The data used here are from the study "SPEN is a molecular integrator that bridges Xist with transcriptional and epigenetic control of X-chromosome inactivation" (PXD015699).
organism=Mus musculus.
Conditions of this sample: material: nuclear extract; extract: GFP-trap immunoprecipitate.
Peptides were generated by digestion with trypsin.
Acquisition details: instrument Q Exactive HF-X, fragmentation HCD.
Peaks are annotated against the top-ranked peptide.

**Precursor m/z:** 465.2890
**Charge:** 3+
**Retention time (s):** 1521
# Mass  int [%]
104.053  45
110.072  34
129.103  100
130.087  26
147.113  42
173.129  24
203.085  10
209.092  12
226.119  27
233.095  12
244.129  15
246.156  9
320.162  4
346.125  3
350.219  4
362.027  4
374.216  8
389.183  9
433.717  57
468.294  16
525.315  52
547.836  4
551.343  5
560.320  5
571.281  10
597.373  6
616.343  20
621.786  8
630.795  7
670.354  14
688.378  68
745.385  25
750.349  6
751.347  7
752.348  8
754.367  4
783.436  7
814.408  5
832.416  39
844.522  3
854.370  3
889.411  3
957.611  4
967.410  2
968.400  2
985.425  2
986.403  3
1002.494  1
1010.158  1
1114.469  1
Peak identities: imm(H) = 110.072, y1-H2O = 129.103, y1-NH3 = 130.087, y1 = 147.113, a2 = 173.129, internal-VHL = 350.219, b9++ = 468.294, y10++ = 547.836, b11++ = 560.320, y11++ = 597.373, y8 = 844.522, y9 = 957.611
Matches:
1. TVVHLLSGKSPKK: 99%
Chemical formula: C63H112N18O17
Monoisotopic mass: 1392.8453 Da
Bond coverage: 7 of 12
From protein: Treacle protein (Tcof1, O08784)
Position in protein: 145-157
Stretches of unproven order: T1-V2, L6-K9, S10-P11